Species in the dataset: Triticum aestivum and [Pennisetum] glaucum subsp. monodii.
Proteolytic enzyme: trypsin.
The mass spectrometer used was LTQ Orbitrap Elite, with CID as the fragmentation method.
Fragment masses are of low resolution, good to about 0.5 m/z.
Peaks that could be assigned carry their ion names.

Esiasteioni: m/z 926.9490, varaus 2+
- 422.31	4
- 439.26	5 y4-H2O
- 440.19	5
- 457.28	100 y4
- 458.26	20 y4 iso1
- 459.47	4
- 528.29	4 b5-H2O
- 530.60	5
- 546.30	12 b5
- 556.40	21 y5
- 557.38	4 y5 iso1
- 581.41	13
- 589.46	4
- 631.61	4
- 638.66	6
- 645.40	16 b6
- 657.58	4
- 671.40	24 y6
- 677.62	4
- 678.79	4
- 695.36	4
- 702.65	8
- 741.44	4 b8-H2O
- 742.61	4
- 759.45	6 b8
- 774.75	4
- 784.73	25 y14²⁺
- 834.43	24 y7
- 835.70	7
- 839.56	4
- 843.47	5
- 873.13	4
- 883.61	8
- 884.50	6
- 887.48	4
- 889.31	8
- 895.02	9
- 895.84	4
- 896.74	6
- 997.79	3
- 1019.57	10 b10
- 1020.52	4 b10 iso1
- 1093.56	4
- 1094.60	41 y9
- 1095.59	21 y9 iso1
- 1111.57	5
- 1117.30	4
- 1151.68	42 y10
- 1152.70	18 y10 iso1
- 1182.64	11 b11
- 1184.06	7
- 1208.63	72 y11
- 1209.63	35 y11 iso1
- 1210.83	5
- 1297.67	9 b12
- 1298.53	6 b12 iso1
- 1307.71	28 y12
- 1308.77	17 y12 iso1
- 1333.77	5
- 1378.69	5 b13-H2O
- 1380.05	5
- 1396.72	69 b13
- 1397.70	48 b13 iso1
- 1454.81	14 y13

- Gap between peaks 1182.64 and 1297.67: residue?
  The peaks are 115.03 apart, matching aspartate (D) with residue mass 115.03.

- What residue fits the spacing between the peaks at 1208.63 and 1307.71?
  Delta = 99.08; match: valine (V) (residue mass 99.07).

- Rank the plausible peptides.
  DAVLM[+15.9949]VGGPYYDVPQGR
Reliability: 99%
Also possible: none

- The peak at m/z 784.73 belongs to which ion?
  Ion: y14²⁺. m/z: 784.73. Corresponds to the last 14 residues (LMVGGPYYDVPQGR), charge 2+.